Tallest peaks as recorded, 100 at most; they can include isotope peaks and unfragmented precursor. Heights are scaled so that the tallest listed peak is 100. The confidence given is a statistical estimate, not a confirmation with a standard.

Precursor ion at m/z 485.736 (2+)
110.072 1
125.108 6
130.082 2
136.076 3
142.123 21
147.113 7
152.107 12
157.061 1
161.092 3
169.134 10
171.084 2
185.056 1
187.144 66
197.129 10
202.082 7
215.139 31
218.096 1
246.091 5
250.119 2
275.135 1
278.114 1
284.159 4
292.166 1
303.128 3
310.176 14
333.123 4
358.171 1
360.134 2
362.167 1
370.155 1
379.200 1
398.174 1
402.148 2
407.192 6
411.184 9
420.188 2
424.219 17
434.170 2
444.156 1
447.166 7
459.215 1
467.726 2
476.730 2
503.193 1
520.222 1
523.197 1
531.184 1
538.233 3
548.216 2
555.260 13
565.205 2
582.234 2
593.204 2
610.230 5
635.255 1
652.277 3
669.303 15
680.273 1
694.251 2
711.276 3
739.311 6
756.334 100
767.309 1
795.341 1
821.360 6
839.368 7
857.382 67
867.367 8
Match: LTSNMNYK (prob. 0.99)
Modifications: none
Intensity explained: 78%
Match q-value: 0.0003
Order not fixed by the main ion series: none
Fragment matches: immonium Y (136.076) | y1 (147.113) | a2 (187.144) | b2-H2O (197.129) | internal-SN (202.082) | b2 (215.139) | internal-NM-CO (218.096) | internal-NM (246.091) | internal-NY-CO (250.119) | internal-NY (278.114) | b3-H2O (284.159) | y2-H2O (292.166) | internal-TSN (303.128) | y2 (310.176) | internal-SNM (333.123) | internal-NMN (360.134) | y6-NH3 2+ (370.155) | y3-NH3 (407.192) | y7-H2O 2+ (420.188) | y3 (424.219) | internal-TSNM (434.170) | internal-SNMN (447.166) | precursor-H2O 2+ (476.730) | internal-NMNY (523.197) | y4-NH3 (538.233) | y4 (555.260) | y5-NH3 (652.277) | y5 (669.303) | y6-NH3 (739.311) | y6 (756.334) | y7-H2O (839.368) | y7 (857.382)

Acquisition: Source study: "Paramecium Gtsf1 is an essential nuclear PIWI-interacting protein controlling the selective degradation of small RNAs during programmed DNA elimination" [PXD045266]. The sample was taken from Paramecium triaurelia. Conditions of this sample: strain: 51; material: whole cells; time: about 1.5 h before onset of autogamy; extract: anti-FLAG immunoprecipitation. Digestion was done with trypsin. For these measurements the instrument was LTQ Orbitrap Elite.